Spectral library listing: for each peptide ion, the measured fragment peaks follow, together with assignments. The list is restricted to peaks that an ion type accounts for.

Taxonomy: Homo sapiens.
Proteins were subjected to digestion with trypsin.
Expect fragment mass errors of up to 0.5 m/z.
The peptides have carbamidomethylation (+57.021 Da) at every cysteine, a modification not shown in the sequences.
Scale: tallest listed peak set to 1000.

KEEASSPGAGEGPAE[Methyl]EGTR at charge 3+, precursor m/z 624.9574
333.35=180 y3
387.41=908 b3
444.40=148 y4-H2O
458.10=154 b10^2
462.47=328 y4
480.58=165 y9^2
513.60=282 b11-H2O^2
522.46=1000 b11^2
542.13=292 b12-H2O^2
550.95=236 b12^2
605.59=475 y5
706.49=264 b15^2
744.28=122 y16^2
762.00=182 b16-H2O^2
771.13=127 b16^2
773.62=762 y7
830.48=862 y8
831.65=151 y8 13C
1016.44=169 y10
1043.52=183 b11
1100.62=483 b12
Confidence: 0.85